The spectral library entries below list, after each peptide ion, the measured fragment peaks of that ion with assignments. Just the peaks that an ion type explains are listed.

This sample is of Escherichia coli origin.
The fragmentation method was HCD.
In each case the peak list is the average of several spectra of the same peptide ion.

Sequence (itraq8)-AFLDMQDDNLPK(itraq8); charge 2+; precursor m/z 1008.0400
305.211	28	intact tag
376.251	88	b1
451.319	23	y1
495.325	14	a2
523.320	34	b2
548.374	100	y2
608.410	4	a3
636.411	14	b3
637.405	4	b3 isotope
661.459	7	y3
751.434	49	b4
775.506	9	y4
882.478	11	b5
1010.534	4	b6
1125.560	10	b7
1240.587	13	b8
1241.573	7	b8 isotope
1354.626	24	b9
1467.712	14	b10
Probability correct: 99%

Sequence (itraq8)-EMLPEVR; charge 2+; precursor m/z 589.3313
102.056	3	Imm-E
104.054	5	Imm-M
158.094	14	y1-NH3
175.120	70	y1
199.109	9	internal PE-CO
227.105	25	internal PE
257.163	16	y2-NH3
274.190	100	y2
305.212	8	intact tag
326.173	10	internal PEV
406.260	5	a1
434.256	46	b1
483.261	25	y4-NH3
500.287	25	y4
537.303	7	a2
565.297	36	b2
613.373	12	y5
650.389	8	a3
678.383	30	b3
744.414	26	y6
876.482	5	a5
904.479	15	b5
Probability correct: 99%

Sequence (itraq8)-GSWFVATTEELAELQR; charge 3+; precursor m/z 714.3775
101.072	8	Imm-Q
102.056	17	Imm-E
145.100	7	internal AT-CO
155.082	6	internal AT-H2O
158.093	7	y1-NH3
159.092	19	Imm-W
173.093	8	internal AT
175.120	46	y1
185.093	25	internal TT-H2O
185.130	6	internal LA
201.088	9	internal AE
203.104	16	internal TT
213.088	7	internal TE-H2O
231.099	18	internal TE
242.151	7	internal LQ
259.094	14	internal EE
286.152	15	y2-NH3
303.179	16	y2
305.211	7	intact tag
314.173	8	internal ELA
360.142	8	internal TEE
362.233	17	b1
399.237	6	y3-NH3
416.264	29	y3
431.255	11	b2-H2O
449.266	31	b2
527.294	6	y4-H2O
545.308	33	y4
607.351	19	a3
616.345	54	y5
635.347	65	b3
729.431	35	y6
754.421	20	a4
782.416	100	b4
853.488	7	a5
858.473	34	y7
881.485	41	b5
952.521	23	b6
987.516	28	y8
1035.563	6	b7-H2O
1088.566	19	y9
1189.614	18	y10
1260.652	14	y11
Probability correct: 99%

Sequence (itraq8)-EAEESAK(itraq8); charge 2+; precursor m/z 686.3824
305.209	36	intact tag
434.252	100	b1
451.316	50	y1
505.287	50	b2
606.340	10	a3
609.391	11	y3
634.330	36	b3
677.380	9	parent-H2O++
677.873	11	parent-NH3++
763.376	34	b4
832.386	17	b5-H2O
850.402	12	b5
921.445	14	b6
938.495	35	y6
Probability correct: 99%

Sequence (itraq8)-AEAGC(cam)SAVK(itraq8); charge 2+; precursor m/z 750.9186
305.211	52	intact tag
376.248	100	b1
451.318	100	y1
477.296	7	a2
505.293	47	b2
550.389	7	y2
576.329	25	b3
621.426	7	y3
633.349	17	b4
793.380	15	b5
880.410	15	b6
923.460	6	a7
925.505	19	y6
933.448	6	b7-H2O
951.451	27	b7
1050.514	16	b8
1125.578	8	y8
Probability correct: 99%